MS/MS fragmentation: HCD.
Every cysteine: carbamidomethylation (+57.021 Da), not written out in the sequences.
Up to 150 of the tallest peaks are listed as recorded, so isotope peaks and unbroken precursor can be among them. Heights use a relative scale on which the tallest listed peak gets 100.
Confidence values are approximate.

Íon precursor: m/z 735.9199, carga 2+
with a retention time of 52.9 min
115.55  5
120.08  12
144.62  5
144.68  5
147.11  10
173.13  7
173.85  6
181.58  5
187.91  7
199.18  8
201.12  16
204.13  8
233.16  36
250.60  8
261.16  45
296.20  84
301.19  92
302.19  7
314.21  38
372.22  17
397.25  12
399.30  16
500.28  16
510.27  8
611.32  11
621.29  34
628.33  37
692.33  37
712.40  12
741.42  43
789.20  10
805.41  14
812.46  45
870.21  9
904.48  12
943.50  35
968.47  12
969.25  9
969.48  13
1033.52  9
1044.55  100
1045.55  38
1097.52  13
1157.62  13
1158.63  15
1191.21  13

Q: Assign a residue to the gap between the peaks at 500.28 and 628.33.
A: The gap is 128.05, which matches glutamine (Q), residue mass 128.06.

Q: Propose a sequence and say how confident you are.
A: ISLITMAIQQAPGK - confident, 99%

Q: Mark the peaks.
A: 147.11 [y1+], 204.13 [y2+], 301.19 [y3+], 372.22 [y4+], 500.28 [y5+], 628.33 [y6+], 741.42 [y7+], 812.46 [y8+], 943.50 [y9+], 1044.55 [y10+], 1157.62 [y11+], 201.12 [b2+], 314.21 [b3+], 296.20 [b3-H2O+], 712.40 [b7-H2O+], 173.13 [a2+], 302.19 [y3+ 13C], 1045.55 [y10+ 13C], 1158.63 [y11+ 13C]

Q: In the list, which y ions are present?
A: y1, y2, y3, y4, y5, y6, y7, y8, y9, y10 and y11.

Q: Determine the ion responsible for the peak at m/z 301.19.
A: m/z 301.19 = y3+; the last 3 residues (PGK), charge 1+.

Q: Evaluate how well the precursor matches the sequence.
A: theoretical_mz=735.9211; error=-1.6 ppm.

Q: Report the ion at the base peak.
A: The signal at m/z 1044.55 is annotated y10+: the last 10 residues (TMAIQQAPGK), charge 1+.